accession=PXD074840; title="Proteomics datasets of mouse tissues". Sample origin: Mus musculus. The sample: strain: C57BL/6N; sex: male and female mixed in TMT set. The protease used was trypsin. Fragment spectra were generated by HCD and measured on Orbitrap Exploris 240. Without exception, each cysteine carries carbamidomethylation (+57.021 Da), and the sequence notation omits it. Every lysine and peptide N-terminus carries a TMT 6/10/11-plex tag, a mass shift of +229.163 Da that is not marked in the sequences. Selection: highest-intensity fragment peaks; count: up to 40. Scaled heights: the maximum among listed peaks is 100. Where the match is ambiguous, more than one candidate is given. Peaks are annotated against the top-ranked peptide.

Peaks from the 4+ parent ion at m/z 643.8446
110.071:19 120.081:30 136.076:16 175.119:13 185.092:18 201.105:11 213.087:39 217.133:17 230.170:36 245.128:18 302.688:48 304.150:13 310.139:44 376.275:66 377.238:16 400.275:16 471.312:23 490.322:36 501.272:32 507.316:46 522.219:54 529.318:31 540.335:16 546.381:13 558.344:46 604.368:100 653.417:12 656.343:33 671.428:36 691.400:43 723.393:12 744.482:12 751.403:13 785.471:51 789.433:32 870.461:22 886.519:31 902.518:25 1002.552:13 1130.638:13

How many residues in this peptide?
20 amino acid residues.

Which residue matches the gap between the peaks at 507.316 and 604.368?
gap=97.052; residue=proline (P); residue mass=97.053

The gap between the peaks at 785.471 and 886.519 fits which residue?
gap=101.048; residue=threonine (T); residue mass=101.048

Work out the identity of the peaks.
y1 = 376.28; y2 = 507.32; y3 = 604.37; y3^2+ = 302.69; y4 = 691.40; y7 = 1002.55; y10^2+ = 656.34; b2 = 400.28; b3 = 471.31; b4 = 558.34; b5 = 671.43; b6 = 785.47; b7 = 886.52; b9 = 1130.64; b4-18 = 540.34; b5-18 = 653.42; int SP = 185.09; int PD = 213.09; int PF-28 = 217.13; int PF = 245.13; int PPD = 310.14; int PPDPD = 522.22; Imm-F = 120.08; whole tag = 230.17

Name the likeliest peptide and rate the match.
AVASLNTPFMPPDPDVSPMK (confident)

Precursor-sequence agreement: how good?
Theory gives m/z 643.8443; the error is then +0.4 ppm.

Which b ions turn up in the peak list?
b2, b3, b4, b5, b6, b7 and b9.